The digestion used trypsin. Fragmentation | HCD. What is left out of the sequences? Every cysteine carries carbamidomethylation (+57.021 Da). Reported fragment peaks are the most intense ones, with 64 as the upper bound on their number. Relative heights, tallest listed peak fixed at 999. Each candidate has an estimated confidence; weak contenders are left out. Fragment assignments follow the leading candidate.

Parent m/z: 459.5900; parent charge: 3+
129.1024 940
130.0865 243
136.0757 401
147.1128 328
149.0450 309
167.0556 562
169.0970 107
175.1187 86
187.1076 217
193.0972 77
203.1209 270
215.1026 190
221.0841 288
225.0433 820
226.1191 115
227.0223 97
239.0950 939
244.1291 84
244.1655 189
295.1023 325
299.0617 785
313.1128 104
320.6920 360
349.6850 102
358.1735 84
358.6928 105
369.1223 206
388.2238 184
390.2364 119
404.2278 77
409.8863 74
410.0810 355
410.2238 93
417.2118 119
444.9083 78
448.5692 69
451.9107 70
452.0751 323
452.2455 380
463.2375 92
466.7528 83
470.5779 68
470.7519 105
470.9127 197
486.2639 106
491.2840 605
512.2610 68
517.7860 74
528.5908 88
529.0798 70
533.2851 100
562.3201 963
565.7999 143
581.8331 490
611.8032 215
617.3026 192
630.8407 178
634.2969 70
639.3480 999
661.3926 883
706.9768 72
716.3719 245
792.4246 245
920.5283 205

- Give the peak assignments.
  147.1128,y1
390.2364,y4
491.2840,y5
562.3201,y6
661.3926,y7
792.4246,y8
920.5283,y9
517.7860,y10++
581.8331,y11++
388.2238,y11+++
639.3480,y12++
215.1026,b2
716.3719,b6
358.6928,b6++
129.1024,y1-H2O
130.0865,y1-NH3
452.2455,y9-NH3++
630.8407,y12-NH3++
349.6850,b6-H2O++
187.1076,a2
226.1191,internal SGV-H2O
244.1291,internal SGV
358.1735,internal DKN
486.2639,internal DKNK

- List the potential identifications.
  VDKNKMVATSGVK
Certainty: very strong
Alternative assignments: n/a